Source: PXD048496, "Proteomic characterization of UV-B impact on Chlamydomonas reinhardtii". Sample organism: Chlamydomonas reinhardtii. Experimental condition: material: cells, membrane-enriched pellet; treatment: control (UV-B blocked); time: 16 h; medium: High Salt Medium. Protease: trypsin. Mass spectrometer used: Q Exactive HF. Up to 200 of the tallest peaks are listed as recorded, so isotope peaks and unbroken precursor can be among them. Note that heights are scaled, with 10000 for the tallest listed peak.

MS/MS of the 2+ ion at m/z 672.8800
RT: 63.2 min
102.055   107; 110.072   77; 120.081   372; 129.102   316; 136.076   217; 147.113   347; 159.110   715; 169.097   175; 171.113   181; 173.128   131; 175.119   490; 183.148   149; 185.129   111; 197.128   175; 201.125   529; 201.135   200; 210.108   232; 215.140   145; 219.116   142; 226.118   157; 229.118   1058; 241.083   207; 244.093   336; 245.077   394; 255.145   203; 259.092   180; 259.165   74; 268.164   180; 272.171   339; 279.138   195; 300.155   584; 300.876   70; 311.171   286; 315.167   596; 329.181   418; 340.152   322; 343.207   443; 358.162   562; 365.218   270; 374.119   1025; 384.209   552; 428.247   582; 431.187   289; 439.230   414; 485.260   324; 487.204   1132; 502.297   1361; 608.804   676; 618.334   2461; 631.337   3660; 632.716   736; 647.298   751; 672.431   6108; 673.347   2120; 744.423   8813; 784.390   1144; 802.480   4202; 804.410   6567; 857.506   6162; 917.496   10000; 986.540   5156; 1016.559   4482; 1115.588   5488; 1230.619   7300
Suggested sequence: ISQVLWFQAPR (90%)
Modifications: none; Calculated mass: 1343.7350 Da; Precursor mass error: +7.8 ppm; Explained intensity: 30%; Cleavages seen: 8 of 10; Organism: Chlamydomonas reinhardtii; Precursor neutral mass: 1343.745 Da; Order taken from the database: I1-S2, F7-Q8
Peak labels: 120.081 is immonium F; 173.128 is a2; 175.119 is y1; 201.125 is b2; 255.145 is y2-NH3; 272.171 is y2; 311.171 is b3-H2O; 315.167 is internal-SQV; 329.181 is b3; 343.207 is y3; 428.247 is b4; 618.334 is y5; 804.410 is y6; 917.496 is y7; 1016.559 is y8
Likely co-fragmented peptide: IDEEILEEVVR [z=2] - 229.118 is b2; 358.162 is b3; 487.204 is b4; 502.297 is y4; 631.337 is y5; 744.423 is y6; 857.506 is y7; 1115.588 is y9; 1230.619 is y10